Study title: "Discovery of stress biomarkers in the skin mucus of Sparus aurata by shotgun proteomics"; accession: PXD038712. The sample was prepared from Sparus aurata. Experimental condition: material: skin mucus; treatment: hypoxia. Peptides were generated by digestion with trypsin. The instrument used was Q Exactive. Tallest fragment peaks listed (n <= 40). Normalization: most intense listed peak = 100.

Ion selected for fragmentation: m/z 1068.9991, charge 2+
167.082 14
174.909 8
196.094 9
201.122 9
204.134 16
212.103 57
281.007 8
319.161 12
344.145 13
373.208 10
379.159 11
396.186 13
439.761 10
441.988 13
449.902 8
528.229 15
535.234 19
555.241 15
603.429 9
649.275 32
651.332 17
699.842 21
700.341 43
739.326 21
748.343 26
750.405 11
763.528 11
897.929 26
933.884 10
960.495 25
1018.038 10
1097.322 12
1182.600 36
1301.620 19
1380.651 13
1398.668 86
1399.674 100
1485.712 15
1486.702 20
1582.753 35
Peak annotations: 204.134 [y(2)]; 319.161 [y(3)]; 535.234 [y(5)]; 649.275 [y(6)]; 748.343 [y(7)]; 960.495 [y(9)]; 1301.620 [y(12)]; 1398.668 [y(13)]; 699.842 [y(13) 2+]; 1485.712 [y(14)]; 1582.753 [y(15)]; 344.145 [b(3)]; 555.241 [b(5)]; 739.326 [b(7)]; 1380.651 [y(13)-H2O]; 201.122 [a(2)]; 212.103 [internal PN]; 396.186 [internal PNPS]; 651.332 [internal PPEDVI]; 1399.674 [y(13) isotope]
What it could be:
- IDDPNPSPPEDVIVNSEDGK: confident
Modified residues: none
Monoisotopic mass: 2135.9859 Da
Precursor error: -1.0 ppm
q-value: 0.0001
Stretches of unproven order: I1-D3, P4-N5, P9-D11, V12-I13, S16-E17, G19-K20